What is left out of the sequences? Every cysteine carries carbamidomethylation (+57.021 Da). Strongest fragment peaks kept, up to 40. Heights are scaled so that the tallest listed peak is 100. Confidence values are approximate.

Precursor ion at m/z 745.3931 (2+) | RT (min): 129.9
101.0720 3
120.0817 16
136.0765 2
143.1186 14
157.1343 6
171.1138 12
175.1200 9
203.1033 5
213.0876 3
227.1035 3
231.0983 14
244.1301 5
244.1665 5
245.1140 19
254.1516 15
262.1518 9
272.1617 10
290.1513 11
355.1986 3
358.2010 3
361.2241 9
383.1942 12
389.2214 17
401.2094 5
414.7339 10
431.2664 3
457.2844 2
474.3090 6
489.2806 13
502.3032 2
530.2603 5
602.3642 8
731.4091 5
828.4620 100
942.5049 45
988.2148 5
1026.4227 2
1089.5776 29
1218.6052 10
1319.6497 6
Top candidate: GLTEFNPEIQVSR 99%
Modified residues: none | Monoisotopic mass: 1488.7573 Da | Precursor mass error: +9.7 ppm | Matched intensity: 80% | Backbone bonds with an ion: 11 of 12 | Taxon: Homo sapiens | Measured neutral mass: 1488.772 Da | Stretches of unproven order: G1-L2
Peak assignments:
ion	m/z
immonium Q	101.0720
immonium F	120.0817
a2	143.1186
b2	171.1138
y1	175.1200
internal TE-CO	203.1033
internal TE-H2O	213.0876
internal PE	227.1035
internal TE	231.0983
a3	244.1665
b3-H2O	254.1516
y2	262.1518
b3	272.1617
y3	361.2241
b4-H2O	383.1942
b4	401.2094
y7++	414.7339
y4	489.2806
b5-H2O	530.2603
y5	602.3642
y6	731.4091
y7	828.4620
y8	942.5049
y9	1089.5776
y10	1218.6052

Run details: Sample origin: Homo sapiens. Sample conditions: method: Q Exactive, LC-MS/MS. Fragmentation | HCD.